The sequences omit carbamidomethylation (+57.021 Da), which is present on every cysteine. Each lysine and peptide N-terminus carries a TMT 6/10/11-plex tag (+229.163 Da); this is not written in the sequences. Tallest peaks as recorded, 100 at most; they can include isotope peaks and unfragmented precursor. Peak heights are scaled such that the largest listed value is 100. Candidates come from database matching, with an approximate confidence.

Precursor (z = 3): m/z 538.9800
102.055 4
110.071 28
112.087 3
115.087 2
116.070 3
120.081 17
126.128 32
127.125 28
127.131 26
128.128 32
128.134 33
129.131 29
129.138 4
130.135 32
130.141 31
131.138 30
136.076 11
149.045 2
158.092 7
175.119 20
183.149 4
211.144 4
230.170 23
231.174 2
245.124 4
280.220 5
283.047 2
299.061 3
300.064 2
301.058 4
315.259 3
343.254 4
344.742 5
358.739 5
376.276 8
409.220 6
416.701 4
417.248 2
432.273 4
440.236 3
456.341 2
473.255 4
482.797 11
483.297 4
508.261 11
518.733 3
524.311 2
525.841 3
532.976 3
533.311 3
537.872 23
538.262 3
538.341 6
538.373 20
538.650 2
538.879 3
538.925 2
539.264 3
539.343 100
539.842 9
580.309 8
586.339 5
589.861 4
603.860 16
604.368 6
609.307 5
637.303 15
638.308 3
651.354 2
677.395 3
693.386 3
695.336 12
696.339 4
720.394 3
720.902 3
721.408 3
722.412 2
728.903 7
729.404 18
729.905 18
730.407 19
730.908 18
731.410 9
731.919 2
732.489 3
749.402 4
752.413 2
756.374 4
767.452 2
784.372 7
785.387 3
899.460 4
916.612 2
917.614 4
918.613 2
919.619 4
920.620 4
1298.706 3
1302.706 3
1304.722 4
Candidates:
#1 KEFTLEFSR | 99%
PTMs: only the fixed ones | Intensity explained: 45% | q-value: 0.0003 | Observed mass: 1613.918 Da
Interpreted peaks:
ion	m/z
immonium E	102.055
immonium R-NH3	112.087
immonium F	120.081
tag reporter	126.128
tag reporter	127.125
tag reporter	127.131
tag reporter	128.128
tag reporter	128.134
tag reporter	129.131
tag reporter	129.138
tag reporter	130.135
tag reporter	130.141
tag reporter	131.138
y1-NH3+	158.092
y1+	175.119
cleaved tag	230.170
cleaved tag iso1	231.174
y2-NH3+	245.124
b2++	358.739
y3+	409.220
b3++	432.273
b4++	482.797
b4++ iso1	483.297
prec-H2O+++	532.976
prec-H2O+++ iso1	533.311
b6++	603.860
b7++	677.395
y7+	899.460

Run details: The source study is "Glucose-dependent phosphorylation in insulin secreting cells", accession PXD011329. Source species: Rattus norvegicus. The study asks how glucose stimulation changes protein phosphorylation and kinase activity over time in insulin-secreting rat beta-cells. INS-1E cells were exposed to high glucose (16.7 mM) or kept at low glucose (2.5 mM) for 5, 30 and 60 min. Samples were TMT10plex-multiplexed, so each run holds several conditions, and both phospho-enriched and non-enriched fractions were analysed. Sample details: strain: INS-1E; material: cell lysate; medium: Krebs-Ringer bicarbonate HEPES buffer; multiplexed conditions: high glucose 16.7 mM and low glucose 2.5 mM at 5, 30 and 60 min. Enzyme: trypsin. Mass spectrometer: LTQ Orbitrap Elite.